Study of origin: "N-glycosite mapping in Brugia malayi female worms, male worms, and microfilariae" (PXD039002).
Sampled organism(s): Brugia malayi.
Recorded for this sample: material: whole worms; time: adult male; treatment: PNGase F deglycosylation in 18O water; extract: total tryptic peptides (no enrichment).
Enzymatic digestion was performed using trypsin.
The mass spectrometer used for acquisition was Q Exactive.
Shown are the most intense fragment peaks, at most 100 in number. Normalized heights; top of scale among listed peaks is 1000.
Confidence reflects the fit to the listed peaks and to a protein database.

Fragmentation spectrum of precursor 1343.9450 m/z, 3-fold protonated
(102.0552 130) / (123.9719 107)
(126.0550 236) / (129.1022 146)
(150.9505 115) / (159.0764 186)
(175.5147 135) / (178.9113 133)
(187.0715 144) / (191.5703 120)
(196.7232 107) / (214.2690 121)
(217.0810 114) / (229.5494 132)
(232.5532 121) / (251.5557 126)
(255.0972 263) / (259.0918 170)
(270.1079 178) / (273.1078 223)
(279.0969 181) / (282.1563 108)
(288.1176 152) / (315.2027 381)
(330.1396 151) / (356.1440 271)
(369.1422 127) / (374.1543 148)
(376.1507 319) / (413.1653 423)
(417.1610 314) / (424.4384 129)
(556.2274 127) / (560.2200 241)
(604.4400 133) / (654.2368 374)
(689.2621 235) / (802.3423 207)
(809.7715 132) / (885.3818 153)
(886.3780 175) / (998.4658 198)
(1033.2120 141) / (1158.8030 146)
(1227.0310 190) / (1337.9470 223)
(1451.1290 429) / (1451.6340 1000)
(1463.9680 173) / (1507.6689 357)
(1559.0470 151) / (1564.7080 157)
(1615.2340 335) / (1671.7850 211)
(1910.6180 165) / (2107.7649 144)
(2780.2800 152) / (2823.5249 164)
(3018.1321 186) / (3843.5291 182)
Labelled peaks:
y3 +PAK: 315.2027
y29(2+): 1451.1290
y30(2+) +L: 1507.6689
b2 +[Acetyl]-TE: 273.1078
b3 +T: 374.1543
b5 +GE: 560.2200
b6 +E: 689.2621
b7 +I: 802.3423
y1-H2O: 129.1022
b2-H2O: 255.0972
b3-H2O: 356.1440
b4-H2O: 413.1653
b8-H2O: 885.3818
b9-H2O: 998.4658
p-H2O(3+): 1337.9470
ETG-H2O internal: 270.1079
ETG internal: 288.1176
SNAG internal: 330.1396
PYD internal: 376.1507
ETGE internal: 417.1610
PYDYD internal: 654.2368
imm. E: 102.0552
y29(2+) 13C: 1451.6340
Sequences that fit:
* [Acetyl]-TETGEEITLLPYDYDIGDDGGGKDTETGDGTSNAGKPAK	toss-up, 60%
Precursor neutral mass: 4028.813 Da